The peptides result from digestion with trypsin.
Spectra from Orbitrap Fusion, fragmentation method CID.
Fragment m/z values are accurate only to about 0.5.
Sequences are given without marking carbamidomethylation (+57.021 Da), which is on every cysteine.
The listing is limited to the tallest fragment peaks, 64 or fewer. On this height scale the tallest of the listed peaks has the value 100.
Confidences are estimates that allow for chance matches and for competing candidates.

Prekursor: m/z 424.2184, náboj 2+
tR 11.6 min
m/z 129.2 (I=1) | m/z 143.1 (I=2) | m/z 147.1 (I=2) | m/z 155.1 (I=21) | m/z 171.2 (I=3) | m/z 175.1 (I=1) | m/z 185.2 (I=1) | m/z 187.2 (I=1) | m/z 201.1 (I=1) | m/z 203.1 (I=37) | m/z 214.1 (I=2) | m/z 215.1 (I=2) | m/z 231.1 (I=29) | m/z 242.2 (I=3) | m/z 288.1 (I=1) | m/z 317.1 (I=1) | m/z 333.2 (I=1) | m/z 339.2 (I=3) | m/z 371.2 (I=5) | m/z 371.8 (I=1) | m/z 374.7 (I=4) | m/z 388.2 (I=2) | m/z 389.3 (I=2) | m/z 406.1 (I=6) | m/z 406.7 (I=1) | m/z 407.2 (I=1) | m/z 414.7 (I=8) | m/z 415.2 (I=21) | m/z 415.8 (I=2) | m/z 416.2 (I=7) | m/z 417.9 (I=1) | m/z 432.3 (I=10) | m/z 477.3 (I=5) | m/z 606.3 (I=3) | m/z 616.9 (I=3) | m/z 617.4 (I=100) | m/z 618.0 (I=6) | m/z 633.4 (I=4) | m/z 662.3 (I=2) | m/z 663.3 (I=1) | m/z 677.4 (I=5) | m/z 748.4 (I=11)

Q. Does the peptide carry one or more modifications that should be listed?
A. Nope.

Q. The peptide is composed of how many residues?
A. Residue count: 8.

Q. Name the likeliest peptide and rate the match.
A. VMGQPTSK
How sure: 0.99
Also possible: none found

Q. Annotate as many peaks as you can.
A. y1 = 147.1, a2 = 203.1, b2 = 231.1, y7++ = 374.7, y4 = 432.3, y6 = 617.4, y7 = 748.4

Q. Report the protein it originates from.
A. Uncharacterized protein (AB1Y20_004965, A0AB34J4K9), residues 235 to 242.

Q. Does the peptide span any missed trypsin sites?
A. The peptide contains none.

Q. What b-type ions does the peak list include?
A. b2.

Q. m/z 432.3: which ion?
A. Ion: y4. m/z: 432.3. Corresponds to the last 4 residues (PTSK), charge 1+.